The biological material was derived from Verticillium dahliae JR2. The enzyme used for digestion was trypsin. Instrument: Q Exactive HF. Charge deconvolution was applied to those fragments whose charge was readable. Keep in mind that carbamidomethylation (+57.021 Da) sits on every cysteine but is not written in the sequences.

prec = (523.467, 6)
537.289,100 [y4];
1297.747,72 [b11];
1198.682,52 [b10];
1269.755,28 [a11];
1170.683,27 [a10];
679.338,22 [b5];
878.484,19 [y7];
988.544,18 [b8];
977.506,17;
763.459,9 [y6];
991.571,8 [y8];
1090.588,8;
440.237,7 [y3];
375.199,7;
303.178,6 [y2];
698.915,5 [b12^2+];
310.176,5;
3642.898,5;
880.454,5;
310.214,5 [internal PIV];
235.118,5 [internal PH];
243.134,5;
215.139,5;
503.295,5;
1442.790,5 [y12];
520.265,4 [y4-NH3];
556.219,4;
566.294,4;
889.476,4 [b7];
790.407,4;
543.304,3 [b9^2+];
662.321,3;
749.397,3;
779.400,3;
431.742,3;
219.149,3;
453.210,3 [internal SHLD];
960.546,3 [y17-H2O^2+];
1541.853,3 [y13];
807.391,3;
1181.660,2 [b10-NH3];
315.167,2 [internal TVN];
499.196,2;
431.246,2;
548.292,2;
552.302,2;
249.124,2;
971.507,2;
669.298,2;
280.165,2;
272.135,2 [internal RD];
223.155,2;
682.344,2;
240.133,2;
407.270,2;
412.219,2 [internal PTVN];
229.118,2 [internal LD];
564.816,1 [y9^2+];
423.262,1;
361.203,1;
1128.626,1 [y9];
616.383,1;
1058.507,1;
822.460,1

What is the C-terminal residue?
Arginine [R].

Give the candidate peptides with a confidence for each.
NHRRDPIVPLVVPTVNLSHLDLIPHQR, probability 0.99

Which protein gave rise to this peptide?
Aspartate-semialdehyde dehydrogenase (VDGE_02459, A0A2J8EDF1), residues 111 to 137; number of other genes with the same peptide: 1.